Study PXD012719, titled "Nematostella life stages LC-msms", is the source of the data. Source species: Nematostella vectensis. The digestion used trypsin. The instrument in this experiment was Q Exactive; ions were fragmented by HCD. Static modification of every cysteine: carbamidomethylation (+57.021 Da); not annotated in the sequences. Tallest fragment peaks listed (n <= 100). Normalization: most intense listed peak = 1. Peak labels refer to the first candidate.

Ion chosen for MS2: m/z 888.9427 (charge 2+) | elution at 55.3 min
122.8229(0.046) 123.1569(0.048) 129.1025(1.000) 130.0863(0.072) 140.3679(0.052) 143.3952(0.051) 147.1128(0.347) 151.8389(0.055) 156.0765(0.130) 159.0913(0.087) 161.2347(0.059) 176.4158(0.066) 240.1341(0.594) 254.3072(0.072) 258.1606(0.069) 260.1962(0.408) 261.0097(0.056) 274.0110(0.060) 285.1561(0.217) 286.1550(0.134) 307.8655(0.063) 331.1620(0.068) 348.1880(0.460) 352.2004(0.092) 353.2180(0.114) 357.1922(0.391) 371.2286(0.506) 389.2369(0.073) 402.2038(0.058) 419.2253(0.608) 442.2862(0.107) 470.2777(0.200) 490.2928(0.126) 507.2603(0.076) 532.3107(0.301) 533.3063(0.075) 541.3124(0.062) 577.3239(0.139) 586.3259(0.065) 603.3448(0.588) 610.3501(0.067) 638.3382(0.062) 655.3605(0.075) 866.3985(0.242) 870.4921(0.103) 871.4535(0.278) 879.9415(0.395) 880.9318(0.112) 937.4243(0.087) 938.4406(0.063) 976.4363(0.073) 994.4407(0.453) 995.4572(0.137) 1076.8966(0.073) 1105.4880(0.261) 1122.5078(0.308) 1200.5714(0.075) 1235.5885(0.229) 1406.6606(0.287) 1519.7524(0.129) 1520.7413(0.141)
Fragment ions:
- 147.11: y(1)
- 260.20: y(2)
- 389.24: y(3)
- 490.29: y(4)
- 577.32: y(5)
- 866.40: y(7)
- 937.42: y(8)
- 994.44: y(9)
- 1122.51: y(10)
- 1235.59: y(11)
- 1406.66: y(13)
- 1519.75: y(14)
- 371.23: b(3)
- 1200.57: b(11)
- 129.10: y(1)-H2O
- 130.09: y(1)-NH3
- 976.44: y(9)-H2O
- 1105.49: y(10)-NH3
- 240.13: b(2)-H2O
- 353.22: b(3)-H2O
- 638.34: b(6)-NH3
- 879.94: precursor-H2O++
- 285.16: int(LGN)
Top candidate: EKLGNLQGACESTELK
Confidence: high
Formula: C73H125N21O28S
Monoisotopic mass: 1775.8724 Da
Precursor mass error: -0.9 ppm
Explained intensity: 54%
Bonds covered: 12 of 15
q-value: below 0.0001
Source protein: Uncharacterized protein (NEMVEDRAFT_v1g246748, A7SQE6)
Location: 91-106
Organism: Nematostella vectensis